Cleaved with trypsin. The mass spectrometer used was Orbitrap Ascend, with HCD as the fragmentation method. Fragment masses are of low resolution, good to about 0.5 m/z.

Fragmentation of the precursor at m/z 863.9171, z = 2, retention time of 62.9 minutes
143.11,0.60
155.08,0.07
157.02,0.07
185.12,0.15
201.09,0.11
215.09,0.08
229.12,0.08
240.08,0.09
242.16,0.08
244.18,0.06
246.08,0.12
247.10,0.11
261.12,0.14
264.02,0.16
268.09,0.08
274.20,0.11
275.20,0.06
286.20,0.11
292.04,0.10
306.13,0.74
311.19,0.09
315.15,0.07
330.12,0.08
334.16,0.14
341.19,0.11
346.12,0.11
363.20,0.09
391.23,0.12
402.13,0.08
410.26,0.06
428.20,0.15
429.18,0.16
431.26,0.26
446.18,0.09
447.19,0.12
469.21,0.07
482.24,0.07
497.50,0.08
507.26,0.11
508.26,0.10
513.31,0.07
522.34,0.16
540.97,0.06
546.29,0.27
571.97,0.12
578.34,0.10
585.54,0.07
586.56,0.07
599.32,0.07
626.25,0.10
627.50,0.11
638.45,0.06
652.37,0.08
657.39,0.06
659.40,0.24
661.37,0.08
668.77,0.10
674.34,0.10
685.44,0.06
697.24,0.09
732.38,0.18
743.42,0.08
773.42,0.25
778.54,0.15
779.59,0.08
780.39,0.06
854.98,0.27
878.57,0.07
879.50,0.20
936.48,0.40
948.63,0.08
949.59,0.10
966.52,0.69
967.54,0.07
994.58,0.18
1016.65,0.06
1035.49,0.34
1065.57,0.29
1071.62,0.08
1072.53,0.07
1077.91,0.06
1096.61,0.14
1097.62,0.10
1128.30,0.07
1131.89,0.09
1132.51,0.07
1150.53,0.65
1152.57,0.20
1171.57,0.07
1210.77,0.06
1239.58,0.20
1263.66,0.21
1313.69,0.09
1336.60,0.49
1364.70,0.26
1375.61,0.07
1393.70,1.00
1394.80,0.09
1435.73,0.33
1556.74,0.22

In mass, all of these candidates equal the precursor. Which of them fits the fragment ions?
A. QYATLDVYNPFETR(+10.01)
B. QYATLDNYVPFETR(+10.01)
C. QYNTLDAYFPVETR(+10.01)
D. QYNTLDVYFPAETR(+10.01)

A
b and y ions with a match: 13 for A, 10 for B, 6 for C and 7 for D.

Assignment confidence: confident, 99%
Assigned peaks:
- y1, 185.12
- b2-H2O, 274.20
- y2, 286.20
- b2, 292.04
- b3-NH3, 346.12
- b3, 363.20
- b4-H2O, 446.18
- b4-NH3, 447.19
- y5, 659.40
- b6-H2O, 674.34
- y6, 773.42
- precursor-H2O(2+), 854.98
- y7, 936.48
- y8, 1035.49
- y9-H2O, 1132.51
- y9, 1150.53
- y10, 1263.66
- y11, 1364.70
- y12, 1435.73